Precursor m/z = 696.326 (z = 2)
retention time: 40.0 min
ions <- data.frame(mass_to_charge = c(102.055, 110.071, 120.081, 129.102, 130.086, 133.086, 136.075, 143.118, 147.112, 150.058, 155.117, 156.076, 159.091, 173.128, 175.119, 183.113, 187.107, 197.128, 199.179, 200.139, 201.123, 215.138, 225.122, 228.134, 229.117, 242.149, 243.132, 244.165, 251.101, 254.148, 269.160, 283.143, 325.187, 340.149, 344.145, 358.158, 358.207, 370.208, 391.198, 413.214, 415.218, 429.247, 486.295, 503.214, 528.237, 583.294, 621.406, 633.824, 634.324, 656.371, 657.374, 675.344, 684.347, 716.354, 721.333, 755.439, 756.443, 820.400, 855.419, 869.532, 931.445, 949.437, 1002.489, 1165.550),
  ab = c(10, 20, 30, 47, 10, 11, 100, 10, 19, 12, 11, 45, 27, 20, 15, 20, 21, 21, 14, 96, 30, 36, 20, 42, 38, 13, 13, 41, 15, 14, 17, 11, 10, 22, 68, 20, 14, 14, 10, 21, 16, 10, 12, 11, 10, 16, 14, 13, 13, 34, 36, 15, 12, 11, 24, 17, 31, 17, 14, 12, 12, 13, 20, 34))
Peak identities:
* 102.055 = imm(E)
* 110.071 = imm(H)
* 136.075 = imm(Y)
* 156.076 = y1
* 201.123 = a2
* 229.117 = b2
* 269.160 = y2
* 344.145 = b3
* 370.208 = y3
* 721.333 = y6
* 820.400 = y7
* 949.437 = y8
Proposed sequence: LDDVEVGMYTLH 99%
Chemical formula: C61H94N14O21S; Calculated monoisotopic mass: 1390.6439 Da; Intensity explained: 27%; Bonds covered: 8 of 11; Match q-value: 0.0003; Observed mass: 1390.637 Da; Specificity: one end was not made by the enzyme

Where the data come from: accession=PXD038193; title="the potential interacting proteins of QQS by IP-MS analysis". This sample is of Arabidopsis thaliana origin. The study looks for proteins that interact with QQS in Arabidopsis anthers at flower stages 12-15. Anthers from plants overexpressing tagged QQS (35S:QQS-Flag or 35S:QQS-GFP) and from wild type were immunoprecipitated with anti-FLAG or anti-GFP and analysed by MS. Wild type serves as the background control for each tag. Recorded for this sample: material: anthers; time: flower stage 12-15; genotype: wild type; extract: anti-FLAG immunoprecipitation. Enzyme used for proteolysis: trypsin. MS2 spectra: HCD, acquired on LTQ.